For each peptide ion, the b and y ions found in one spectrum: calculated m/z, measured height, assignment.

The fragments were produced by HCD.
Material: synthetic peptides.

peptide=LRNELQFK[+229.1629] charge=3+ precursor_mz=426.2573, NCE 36
257.14 Th, 8 = b(4)^2+
262.18 Th, 2 = y(2)^2+
270.19 Th, 9 = b(2)
313.68 Th, 1 = b(5)^2+
376.28 Th, 84 = y(1)
384.24 Th, 18 = b(3)
447.27 Th, 3 = y(5)^2+
451.25 Th, 1 = b(7)^2+
513.28 Th, 100 = b(4)
523.34 Th, 80 = y(2)
582.34 Th, 1 = y(7)^2+
626.36 Th, 26 = b(5)
651.40 Th, 13 = y(3)
754.42 Th, 10 = b(6)

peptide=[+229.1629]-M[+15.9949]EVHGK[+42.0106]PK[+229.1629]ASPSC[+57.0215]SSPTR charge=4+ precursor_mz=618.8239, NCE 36
175.12 Th, 8 = y(1)
356.19 Th, 3 = b(7)^3+
371.69 Th, 5 = b(4)^2+
373.22 Th, 4 = y(3)
400.20 Th, 3 = b(5)^2+
446.20 Th, 5 = y(8)^2+
460.25 Th, 3 = y(4)
475.28 Th, 2 = b(8)^3+
485.25 Th, 12 = b(6)^2+
498.95 Th, 2 = b(9)^3+
506.25 Th, 13 = b(2)
527.97 Th, 3 = b(10)^3+
547.28 Th, 5 = y(5)
589.33 Th, 2 = b(12)^3+
605.32 Th, 13 = b(3)
623.33 Th, 9 = y(15)^3+
656.35 Th, 10 = y(16)^3+
703.87 Th, 4 = y(11)^2+
707.31 Th, 6 = y(6)
742.38 Th, 4 = b(4)
752.39 Th, 100 = y(12)^2+
794.35 Th, 6 = y(7)
837.45 Th, 5 = y(13)^2+
865.96 Th, 33 = y(14)^2+
891.40 Th, 16 = y(8)
978.43 Th, 4 = y(9)
1049.47 Th, 4 = y(10)

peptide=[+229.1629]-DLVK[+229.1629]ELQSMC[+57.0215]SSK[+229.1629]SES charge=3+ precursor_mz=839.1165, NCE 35
345.20 Th, 100 = b(1)
457.81 Th, 25 = b(4)^2+
458.28 Th, 27 = b(2)
522.33 Th, 91 = b(5)^2+
557.35 Th, 30 = b(3)
578.87 Th, 72 = b(6)^2+
642.90 Th, 73 = b(7)^2+
679.38 Th, 11 = y(4)
686.42 Th, 46 = b(8)^2+
751.94 Th, 18 = b(9)^2+
831.95 Th, 12 = b(10)^2+
853.45 Th, 33 = y(6)
875.47 Th, 10 = b(11)^2+
914.61 Th, 6 = b(4)
918.98 Th, 7 = b(12)^2+
980.00 Th, 10 = y(13)^2+
1013.48 Th, 28 = y(7)
1029.53 Th, 12 = y(14)^2+
1043.65 Th, 11 = b(5)
1144.52 Th, 23 = y(8)
1156.73 Th, 8 = b(6)
1231.55 Th, 33 = y(9)
1359.61 Th, 12 = y(10)
1472.69 Th, 9 = y(11)

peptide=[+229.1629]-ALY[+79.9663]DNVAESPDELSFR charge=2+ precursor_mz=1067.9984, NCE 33
175.12 Th, 41 = y(1)
301.21 Th, 81 = b(1)
322.19 Th, 13 = y(2)
409.22 Th, 22 = y(3)
414.29 Th, 47 = b(2)
522.30 Th, 37 = y(4)
651.35 Th, 100 = y(5)
657.32 Th, 20 = b(3)
766.37 Th, 5 = y(6)
772.35 Th, 81 = b(4)
863.43 Th, 41 = y(7)
886.39 Th, 32 = b(5)
950.46 Th, 62 = y(8)
985.46 Th, 39 = b(6)
1056.50 Th, 27 = b(7)
1079.50 Th, 21 = y(9)
1150.54 Th, 38 = y(10)
1185.54 Th, 36 = b(8)
1249.61 Th, 10 = y(11)
1272.57 Th, 13 = b(9)
1363.65 Th, 46 = y(12)
1478.68 Th, 9 = y(13)
1484.65 Th, 17 = b(11)
1613.69 Th, 6 = b(12)
1721.71 Th, 7 = y(14)
1726.78 Th, 4 = b(13)
1834.79 Th, 7 = y(15)
1960.88 Th, 3 = b(15)

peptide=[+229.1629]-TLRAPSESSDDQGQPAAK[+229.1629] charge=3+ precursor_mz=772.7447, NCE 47
300.71 Th, 17 = b(3)^2+
308.21 Th, 6 = y(4)^2+
331.22 Th, 31 = b(1)
376.28 Th, 75 = y(1)
428.27 Th, 5 = b(6)^2+
444.30 Th, 13 = b(2)
447.31 Th, 78 = y(2)
492.79 Th, 9 = b(7)^2+
518.35 Th, 61 = y(3)
536.30 Th, 6 = b(8)^2+
600.40 Th, 18 = b(3)
615.40 Th, 100 = y(4)
637.33 Th, 35 = b(10)^2+
671.44 Th, 4 = b(4)
694.85 Th, 51 = b(11)^2+
758.88 Th, 6 = b(12)^2+
787.39 Th, 5 = b(13)^2+
800.48 Th, 5 = y(6)
984.57 Th, 5 = b(7)
1273.66 Th, 9 = b(10)
1388.69 Th, 10 = b(11)

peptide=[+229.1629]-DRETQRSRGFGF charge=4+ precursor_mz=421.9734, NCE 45
166.09 Th, 100 = y(1)
223.11 Th, 29 = y(2)
251.15 Th, 24 = b(2)^2+
315.67 Th, 13 = b(3)^2+
339.19 Th, 8 = b(6)^3+
345.20 Th, 61 = b(1)
366.20 Th, 10 = b(4)^2+
368.20 Th, 4 = b(7)^3+
420.23 Th, 8 = b(8)^3+
430.23 Th, 15 = b(5)^2+
439.24 Th, 8 = b(9)^3+
477.75 Th, 6 = y(8)^2+
507.27 Th, 5 = b(11)^3+
508.28 Th, 5 = b(6)^2+
528.27 Th, 6 = y(9)^2+
551.79 Th, 22 = b(7)^2+
583.30 Th, 4 = y(5)
592.79 Th, 4 = y(10)^2+
670.33 Th, 13 = y(6)
731.39 Th, 2 = b(4)
859.45 Th, 2 = b(5)

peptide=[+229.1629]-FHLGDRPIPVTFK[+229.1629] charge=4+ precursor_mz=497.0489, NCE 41
257.65 Th, 14 = b(2)^2+
262.18 Th, 3 = y(2)^2+
312.70 Th, 4 = y(3)^2+
314.19 Th, 4 = b(3)^2+
319.18 Th, 12 = b(6)^3+
342.71 Th, 2 = b(4)^2+
351.53 Th, 11 = b(7)^3+
376.28 Th, 100 = y(1)
377.24 Th, 32 = b(1)
389.23 Th, 16 = b(8)^3+
400.22 Th, 5 = b(5)^2+
421.58 Th, 8 = b(9)^3+
478.27 Th, 31 = b(6)^2+
514.30 Th, 50 = b(2)
523.34 Th, 78 = y(2)
526.80 Th, 26 = b(7)^2+
583.34 Th, 92 = b(8)^2+
593.88 Th, 1 = y(8)^2+
624.39 Th, 71 = y(3)
627.38 Th, 5 = b(3)
631.86 Th, 14 = b(9)^2+
679.90 Th, 7 = y(10)^2+
681.40 Th, 7 = b(10)^2+
684.40 Th, 2 = b(4)
723.46 Th, 9 = y(4)
731.92 Th, 1 = b(11)^2+
736.45 Th, 2 = y(11)^2+
799.43 Th, 18 = b(5)
820.51 Th, 7 = y(5)
955.53 Th, 2 = b(6)
1030.65 Th, 1 = y(7)
1165.67 Th, 1 = b(8)

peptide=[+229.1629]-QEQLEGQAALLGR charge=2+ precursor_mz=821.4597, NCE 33
175.12 Th, 53 = y(1)
232.14 Th, 33 = y(2)
345.22 Th, 25 = y(3)
358.23 Th, 100 = b(1)
458.31 Th, 20 = y(4)
487.27 Th, 86 = b(2)
529.35 Th, 18 = y(5)
600.38 Th, 15 = y(6)
615.33 Th, 66 = b(3)
728.41 Th, 52 = b(4)
785.46 Th, 87 = y(8)
857.46 Th, 69 = b(5)
914.51 Th, 48 = y(9)
1027.59 Th, 24 = y(10)
1042.54 Th, 22 = b(7)
1113.57 Th, 16 = b(8)
1155.65 Th, 32 = y(11)
1184.61 Th, 32 = b(9)
1284.69 Th, 40 = y(12)
1297.69 Th, 15 = b(10)
1467.80 Th, 11 = b(12)

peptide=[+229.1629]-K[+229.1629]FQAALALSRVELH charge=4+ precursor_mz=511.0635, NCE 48
156.08 Th, 100 = y(1)
269.16 Th, 5 = y(2)
294.22 Th, 16 = b(1)^2+
367.75 Th, 7 = b(2)^2+
398.20 Th, 1 = y(3)
431.78 Th, 28 = b(3)^2+
467.30 Th, 22 = b(4)^2+
502.82 Th, 24 = b(5)^2+
515.66 Th, 4 = b(10)^3+
548.68 Th, 1 = b(11)^3+
559.36 Th, 10 = b(6)^2+
587.43 Th, 7 = b(1)
594.88 Th, 10 = b(7)^2+
651.42 Th, 2 = b(8)^2+
694.94 Th, 1 = b(9)^2+
740.40 Th, 2 = y(6)
924.53 Th, 2 = y(8)

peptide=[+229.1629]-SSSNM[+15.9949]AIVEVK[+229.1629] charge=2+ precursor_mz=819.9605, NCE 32
317.20 Th, 38 = b(1)
376.28 Th, 100 = y(1)
404.23 Th, 16 = b(2)
475.34 Th, 76 = y(2)
491.27 Th, 17 = b(3)
604.39 Th, 65 = y(3)
605.31 Th, 29 = b(4)
703.46 Th, 71 = y(4)
816.54 Th, 35 = y(5)
823.38 Th, 28 = b(6)
887.58 Th, 31 = y(6)
936.47 Th, 36 = b(7)
1035.53 Th, 22 = b(8)
1164.58 Th, 36 = b(9)
1235.69 Th, 6 = y(9)
1322.72 Th, 5 = y(10)